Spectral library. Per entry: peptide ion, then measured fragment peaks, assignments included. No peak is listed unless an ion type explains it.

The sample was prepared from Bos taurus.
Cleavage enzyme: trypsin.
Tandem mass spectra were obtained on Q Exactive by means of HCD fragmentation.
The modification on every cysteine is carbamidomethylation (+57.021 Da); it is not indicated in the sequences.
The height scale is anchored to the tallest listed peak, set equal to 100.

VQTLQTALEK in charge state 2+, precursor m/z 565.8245
147.113 20 y1
211.108 26 b2-NH3
228.135 41 b2
242.151 7 internal-LQ
258.145 7 y2-H2O
276.156 7 y2
311.171 9 b3-H2O
329.183 11 b3
389.241 9 y3
460.279 9 y4
507.286 19 y9-H2O++
556.818 7 parent-H2O++
561.326 21 y5
672.357 11 y6-NH3
689.381 21 y6
802.466 25 y7
903.516 100 y8
1014.551 14 y9-NH3
Assignment confidence: 99%

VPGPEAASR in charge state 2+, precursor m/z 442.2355
155.082 7 internal-PG
169.134 8 a2
175.119 8 y1
197.129 5 b2
227.102 2 internal-PE
254.151 2 b3
315.665 24 y6++
333.187 4 y3
344.173 3 y7++
392.702 100 y8++
404.227 7 y4
533.266 6 y5
630.323 12 y6
687.343 45 y7
784.396 10 y8
Assignment confidence: 99%